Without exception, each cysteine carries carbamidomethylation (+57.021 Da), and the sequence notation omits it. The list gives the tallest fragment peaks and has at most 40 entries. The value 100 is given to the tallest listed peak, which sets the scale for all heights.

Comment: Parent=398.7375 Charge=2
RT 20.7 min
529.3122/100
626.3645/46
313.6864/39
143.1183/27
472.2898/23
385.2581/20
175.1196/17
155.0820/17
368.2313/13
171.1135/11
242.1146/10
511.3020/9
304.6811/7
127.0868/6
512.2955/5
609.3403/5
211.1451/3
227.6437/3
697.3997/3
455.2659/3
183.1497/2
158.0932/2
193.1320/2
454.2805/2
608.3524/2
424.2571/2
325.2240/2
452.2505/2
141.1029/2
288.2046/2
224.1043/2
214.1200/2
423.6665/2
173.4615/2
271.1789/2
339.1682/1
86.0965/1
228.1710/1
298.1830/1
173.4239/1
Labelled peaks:
  86.0965 immonium L/I
  127.0868 PG-CO internal
  143.1183 a(2)
  155.0820 PG internal
  158.0932 y(1)-NH3
  171.1135 b(2)
  175.1196 y(1)
  183.1497 PL-CO internal
  211.1451 PL internal
  224.1043 PGS-H2O internal
  227.6437 y(4)-H2O^2+
  242.1146 PGS internal
  271.1789 y(2)-NH3
  288.2046 y(2)
  304.6811 y(6)-H2O^2+
  313.6864 y(6)^2+
  339.1682 PGSP internal
  368.2313 y(3)-NH3
  385.2581 y(3)
  452.2505 PGSPL internal
  454.2805 y(4)-H2O
  455.2659 y(4)-NH3
  472.2898 y(4)
  511.3020 y(5)-H2O
  529.3122 y(5)
  608.3524 y(6)-H2O
  609.3403 y(6)-NH3
  626.3645 y(6)
  697.3997 y(7)
Ranking:
#1 VAPGSPLR - almost certain, 99%
PTMs: none; Calculated mass: 795.4603 Da; Intensity explained: 95%; Bond coverage: 7 of 7; From protein: DNA integrity scanning protein DisA (disA, Q8RGW9); Position in protein: 13-20; Residues the ladder does not order: none

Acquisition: In terms of species, the sample is from Fusobacterium nucleatum subsp. nucleatum ATCC 23726. Sample details: strain: ATCC 23726. Proteins were proteolysed with trypsin. Instrument: Orbitrap Fusion (fragmentation by HCD).